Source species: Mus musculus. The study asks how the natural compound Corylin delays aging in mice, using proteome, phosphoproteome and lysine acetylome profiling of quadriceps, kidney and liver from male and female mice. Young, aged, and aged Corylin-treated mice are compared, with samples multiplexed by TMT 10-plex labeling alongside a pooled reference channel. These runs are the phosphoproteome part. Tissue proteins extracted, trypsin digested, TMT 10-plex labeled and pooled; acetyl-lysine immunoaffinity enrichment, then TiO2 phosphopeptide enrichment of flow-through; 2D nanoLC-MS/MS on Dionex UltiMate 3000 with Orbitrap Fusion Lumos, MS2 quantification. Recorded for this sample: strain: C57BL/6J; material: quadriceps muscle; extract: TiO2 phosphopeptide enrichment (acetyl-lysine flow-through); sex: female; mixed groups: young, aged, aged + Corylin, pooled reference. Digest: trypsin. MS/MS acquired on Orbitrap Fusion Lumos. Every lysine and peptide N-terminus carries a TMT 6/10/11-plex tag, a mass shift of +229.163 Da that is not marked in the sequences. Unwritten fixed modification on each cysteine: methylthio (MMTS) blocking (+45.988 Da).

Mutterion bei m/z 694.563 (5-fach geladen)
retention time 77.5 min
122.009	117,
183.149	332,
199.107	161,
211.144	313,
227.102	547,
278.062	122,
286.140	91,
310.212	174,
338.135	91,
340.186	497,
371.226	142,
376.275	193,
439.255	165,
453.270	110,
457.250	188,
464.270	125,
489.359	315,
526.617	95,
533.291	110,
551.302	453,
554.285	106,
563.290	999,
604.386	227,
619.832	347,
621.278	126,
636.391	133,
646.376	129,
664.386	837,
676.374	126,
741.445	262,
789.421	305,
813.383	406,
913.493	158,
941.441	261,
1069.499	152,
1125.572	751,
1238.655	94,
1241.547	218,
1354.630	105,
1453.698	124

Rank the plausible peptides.
YASICQQN(deam)GIVPIVEPEILPDGDHDLK, probability 95%

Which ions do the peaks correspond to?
{"y8++": 563.29, "b4": 664.39, "y8": 1125.57, "internal EP": 227.10, "internal PEI": 340.19, "b3": 551.30, "b5": 813.38, "y9++": 619.83, "internal PI-CO": 183.15, "y2": 489.36, "internal PI": 211.14, "y12++": 789.42, "y4": 741.45, "b6": 941.44, "y3": 604.39, "b9": 1241.55, "y1": 376.28, "y6++": 457.25, "internal IVP": 310.21, "internal PIVE": 439.26, "internal EP-CO": 199.11, "y6": 913.49, "b7": 1069.50, "y4++": 371.23, "a4": 636.39, "b4-H2O": 646.38, "y10++": 676.37, "b2": 464.27, "b11": 1453.70, "internal CQ": 278.06, "b3-H2O": 533.29, "internal PEIL": 453.27, "y8-H2O++": 554.29, "b10": 1354.63, "y12+++": 526.62, "y9": 1238.66, "internal N(deam)GI": 286.14}